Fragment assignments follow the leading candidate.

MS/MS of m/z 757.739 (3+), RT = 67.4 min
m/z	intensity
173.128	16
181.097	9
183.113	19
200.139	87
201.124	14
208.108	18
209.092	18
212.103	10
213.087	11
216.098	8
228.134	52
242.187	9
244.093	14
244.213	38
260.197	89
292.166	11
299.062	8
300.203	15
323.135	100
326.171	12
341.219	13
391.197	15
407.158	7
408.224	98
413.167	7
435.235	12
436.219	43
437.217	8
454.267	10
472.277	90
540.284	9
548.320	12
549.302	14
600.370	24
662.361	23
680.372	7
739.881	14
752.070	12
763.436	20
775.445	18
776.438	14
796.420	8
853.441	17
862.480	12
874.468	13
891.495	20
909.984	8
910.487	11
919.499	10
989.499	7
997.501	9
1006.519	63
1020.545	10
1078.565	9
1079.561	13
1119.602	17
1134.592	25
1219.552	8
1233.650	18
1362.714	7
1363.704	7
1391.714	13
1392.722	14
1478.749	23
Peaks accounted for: 173.128 internal LS-28, 183.113 internal LS-18, 200.139 internal NI-28, 201.124 internal LS, 208.108 b(2)-18, 209.092 b(2)-17, 212.103 internal PN, 213.087 internal PD, 216.098 internal TN, 228.134 internal NI, 242.187 y(2)-18, 244.093 internal DQ, 260.197 y(2), 292.166 internal YK, 323.135 b(3)-17, 326.171 internal PDL, 341.219 internal NII, 407.158 internal DQY, 435.235 b(4)-18, 436.219 b(4)-17, 454.267 y(4)-18, 472.277 y(4), 548.320 b(5)-18, 549.302 b(5)-17, 600.370 y(5), 662.361 b(6)-18, 680.372 b(6), 739.881 y(13)^2+, 763.436 y(6), 775.445 b(7)-18, 776.438 b(7)-17, 796.420 y(14)^2+, 853.441 y(15)^2+, 862.480 b(8)-18, 874.468 y(7)-17, 891.495 y(7), 909.984 y(16)^2+, 910.487 y(16)^2+ isotope, 919.499 b(9)-18, 989.499 y(8)-17, 997.501 b(18)-18^2+, 1006.519 y(8), 1020.545 b(10)-18, 1119.602 y(9), 1134.592 b(11)-18, 1233.650 y(10), 1362.714 b(13)-18, 1391.714 y(12), 1392.722 y(12) isotope, 1478.749 y(13)
Peptide call: QPNIINLSGTNIDQYKPDLK (0.99)
Modified residues: none | Monoisotopic mass: 2270.1907 Da | Bond coverage: 13 of 19 | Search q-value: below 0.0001 | Protein: PIWI, putative (EHI_125650, C4LVV2) | Protein positions: 447-466 | Observed mass: 2270.195 Da

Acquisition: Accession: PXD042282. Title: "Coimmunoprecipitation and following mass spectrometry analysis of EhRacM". The sample was prepared from Entamoeba histolytica HM-1:IMSS. Conditions of this sample: strain: HM-1:IMSS; material: trophozoites; genotype: HA-EhRacM overexpression; treatment: DSP crosslinking; medium: BIS medium; extract: anti-HA co-immunoprecipitation eluate. Enzymatic digestion was performed using trypsin. Which instrument? Orbitrap Fusion Lumos.